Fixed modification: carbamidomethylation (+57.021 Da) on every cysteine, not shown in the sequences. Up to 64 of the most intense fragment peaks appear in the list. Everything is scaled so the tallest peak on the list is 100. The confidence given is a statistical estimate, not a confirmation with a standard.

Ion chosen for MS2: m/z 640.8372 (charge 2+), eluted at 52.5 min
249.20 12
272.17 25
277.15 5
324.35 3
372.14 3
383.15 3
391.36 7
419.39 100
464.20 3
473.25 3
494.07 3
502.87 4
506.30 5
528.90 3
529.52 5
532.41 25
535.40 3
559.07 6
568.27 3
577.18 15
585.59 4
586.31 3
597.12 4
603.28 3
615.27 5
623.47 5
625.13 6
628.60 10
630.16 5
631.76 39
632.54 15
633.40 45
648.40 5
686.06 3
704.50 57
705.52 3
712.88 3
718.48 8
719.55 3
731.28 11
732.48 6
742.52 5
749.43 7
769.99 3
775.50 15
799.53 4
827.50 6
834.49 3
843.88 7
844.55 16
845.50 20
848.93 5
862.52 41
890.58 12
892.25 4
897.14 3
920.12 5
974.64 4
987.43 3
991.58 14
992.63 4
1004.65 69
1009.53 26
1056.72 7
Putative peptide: YINDAATLFPR
Conf.: probable
Also possible: YINDAATIFPR, outside chance
Mods: none | Formula: C59H89N15O17 | Calculated mass: 1279.6561 Da | Precursor error: +2.9 ppm | Matched intensity: 74% | Specificity: one end was not made by the enzyme | Order not shown by the fragments: Y1-I2, P10-R11
Explained peaks (top candidate): {"419.39": "y3", "1004.65": "y9", "704.50": "y6", "633.40": "y5", "862.52": "b8", "631.76": "p-H2O(2+)", "1009.53": "b9", "272.17": "y2", "532.41": "y4", "845.50": "b8-NH3", "844.55": "b8-H2O", "775.50": "y7", "991.58": "b9-H2O", "890.58": "y8", "249.20": "a2", "731.28": "b7-H2O", "391.36": "b3", "749.43": "b7", "506.30": "b4", "648.40": "b6", "277.15": "b2", "502.87": "y9(2+)", "834.49": "a8", "705.52": "y6 isotope"}

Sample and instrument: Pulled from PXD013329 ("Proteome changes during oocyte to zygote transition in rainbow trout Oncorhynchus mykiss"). Species of origin: Oncorhynchus mykiss. Experimental condition: material: egg; extract: 1% SDS lysate, in-gel trypsin digest. The protease here was trypsin. Instrument: LTQ Orbitrap Elite, CID. Fragment tolerance: 0.5 m/z.